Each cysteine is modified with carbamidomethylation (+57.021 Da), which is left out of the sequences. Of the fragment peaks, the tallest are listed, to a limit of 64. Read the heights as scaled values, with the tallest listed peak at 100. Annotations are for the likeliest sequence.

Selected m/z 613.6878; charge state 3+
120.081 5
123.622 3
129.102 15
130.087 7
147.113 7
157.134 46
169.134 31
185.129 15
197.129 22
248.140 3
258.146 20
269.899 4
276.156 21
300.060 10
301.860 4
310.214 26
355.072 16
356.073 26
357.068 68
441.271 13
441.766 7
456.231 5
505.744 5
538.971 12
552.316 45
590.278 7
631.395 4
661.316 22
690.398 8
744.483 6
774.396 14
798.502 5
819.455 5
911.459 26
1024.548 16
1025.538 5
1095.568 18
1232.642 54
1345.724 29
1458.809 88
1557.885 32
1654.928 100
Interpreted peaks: {"129.102": "y1-H2O", "130.087": "y1-NH3", "147.113": "y1", "157.134": "a2", "169.134": "internal PV-CO", "185.129": "b2", "197.129": "internal PV", "258.146": "y2-H2O", "276.156": "y2", "310.214": "internal LPV", "456.231": "y8++", "552.316": "y15+++", "590.278": "y5", "631.395": "internal PVLLHA", "661.316": "y6", "744.483": "b7", "774.396": "y7", "819.455": "y15-NH3++", "911.459": "y8", "1024.548": "y9", "1232.642": "y11", "1345.724": "y12", "1458.809": "y13", "1557.885": "y14", "1654.928": "y15"}
First choice: ALPVLLHALHLAAQDEK
Probability: 0.99
Mods: none | Elemental formula: C84H139N23O23 | Precursor error: +0.1 ppm | Backbone bonds with an ion: 13 of 16 | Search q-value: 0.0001 | Organism: Trichoplusia ni | Stretches of unproven order: A1-L2, A13-D15

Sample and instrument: Organisms in this study: Spodoptera frugiperda and Trichoplusia ni. Peptides were generated by digestion with trypsin. The peak lists were processed by MaxQuant, which moves fragments of known charge to their 1+ m/z.